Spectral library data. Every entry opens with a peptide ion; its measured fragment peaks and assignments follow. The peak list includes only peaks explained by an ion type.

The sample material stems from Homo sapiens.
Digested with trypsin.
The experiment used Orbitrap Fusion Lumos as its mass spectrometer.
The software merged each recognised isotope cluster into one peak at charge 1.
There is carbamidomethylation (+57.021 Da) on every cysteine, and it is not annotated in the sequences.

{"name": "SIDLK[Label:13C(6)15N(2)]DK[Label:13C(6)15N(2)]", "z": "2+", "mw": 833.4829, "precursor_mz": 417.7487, "ms2": [[137.116, 19, "y1-H2O"], [155.127, 4, "y1"], [173.128, 100, "a2"], [201.123, 15, "b2"], [229.119, 3, "int ID"], [252.144, 2, "y2-H2O"], [270.154, 10, "y2"], [316.150, 5, "b3"], [317.691, 2, "y5^2"], [365.227, 3, "y6-H2O^2"], [374.233, 5, "y6^2"], [406.263, 8, "y3"], [480.254, 8, "int DLK[Label:13C(6)15N(2)]D"], [519.348, 12, "y4"], [616.362, 4, "y5-H2O"], [617.350, 2, "y5-NH3"], [634.375, 95, "y5"]]}
Chance of being right: 0.98

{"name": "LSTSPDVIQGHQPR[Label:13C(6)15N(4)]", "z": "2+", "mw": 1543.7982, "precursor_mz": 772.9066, "ms2": [[171.077, 2, "int ST-H2O"], [173.129, 2, "a2"], [185.128, 1, "y1"], [189.088, 1, "int ST"], [201.124, 4, "b2"], [213.087, 1, "int PD"], [282.181, 8, "y2"], [284.162, 5, "b3-H2O"], [312.156, 2, "int PDV"], [371.194, 6, "b4-H2O"], [389.203, 2, "b4"], [410.240, 5, "y3"], [425.241, 1, "int PDVI"], [547.301, 3, "y4"], [604.321, 12, "y5"], [663.845, 3, "y12-H2O^2"], [664.339, 3, "y12-NH3^2"], [682.346, 2, "b7-H2O"], [732.380, 17, "y6"], [845.465, 19, "y7"], [941.497, 1, "b9"], [944.533, 10, "y8"], [1059.557, 6, "y9"], [1135.580, 4, "b11"], [1156.613, 100, "y10"], [1225.631, 2, "y11-H2O"], [1243.646, 20, "y11"], [1263.636, 5, "b12"], [1344.694, 17, "y12"], [1431.727, 12, "y13"], [1544.809, 100, "precursor"]]}
Chance of being right: 0.99